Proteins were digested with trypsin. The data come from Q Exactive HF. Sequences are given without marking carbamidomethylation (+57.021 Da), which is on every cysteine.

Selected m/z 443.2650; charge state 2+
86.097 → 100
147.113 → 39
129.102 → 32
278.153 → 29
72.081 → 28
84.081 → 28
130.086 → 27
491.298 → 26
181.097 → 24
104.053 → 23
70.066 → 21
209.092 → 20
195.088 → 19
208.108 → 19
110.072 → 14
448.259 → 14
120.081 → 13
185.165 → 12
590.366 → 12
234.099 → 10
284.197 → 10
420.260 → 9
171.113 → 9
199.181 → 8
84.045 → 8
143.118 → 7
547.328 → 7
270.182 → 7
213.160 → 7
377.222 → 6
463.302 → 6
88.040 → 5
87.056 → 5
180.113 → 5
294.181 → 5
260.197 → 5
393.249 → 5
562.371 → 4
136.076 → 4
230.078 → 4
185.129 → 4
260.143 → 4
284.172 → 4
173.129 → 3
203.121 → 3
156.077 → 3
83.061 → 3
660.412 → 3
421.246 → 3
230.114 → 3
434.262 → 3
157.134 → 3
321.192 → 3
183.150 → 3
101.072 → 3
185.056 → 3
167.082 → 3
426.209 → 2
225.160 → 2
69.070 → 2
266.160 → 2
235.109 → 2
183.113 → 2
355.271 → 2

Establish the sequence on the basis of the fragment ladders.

Precursor m/z 443.2650 at 2+ works out to 884.515 Da neutral mass.

Reading from the C-terminal end, the y series starts at water plus a proton (19.018):
y1 147.113: +128.095 = K
y2 278.153: +131.040 = M
y3 377.222: +99.069 = V
y4 448.259: +71.037 = A
y5 547.328: +99.069 = V
y6 660.412: +113.084 = L/I
End of the y ladder to MH+: 225.11 = possibly P + Q

So far the sequence reads <gap 225.11>LVAVMK, with masses in place of the unread parts. I and L are not distinguished.

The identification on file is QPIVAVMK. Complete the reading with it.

Gap 225.11 -> QP (225.111)
The peptide's calculated mass is 884.515 Da.

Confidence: almost certain
Identified fragments: {"imm P": 70.07, "imm V": 72.08, "imm Q-NH3": 84.05, "imm K-NH3": 84.08, "imm L/I": 86.10, "a1+": 101.07, "imm M": 104.05, "y1-H2O+": 129.10, "y1-NH3+": 130.09, "internal VA-CO": 143.12, "y1+": 147.11, "internal VA": 171.11, "internal IV-CO": 185.17, "b2-H2O+": 208.11, "b2-NH3+": 209.09, "internal IV": 213.16, "y2-H2O+": 260.14, "internal VAV": 270.18, "y2+": 278.15, "internal IVA": 284.20, "b3-H2O+": 321.19, "y3+": 377.22, "b4-H2O+": 420.26, "b4-NH3+": 421.25, "p-H2O++": 434.26, "y4+": 448.26, "b5-H2O+": 491.30, "y5+": 547.33, "b6-H2O+": 590.37, "y6+": 660.41}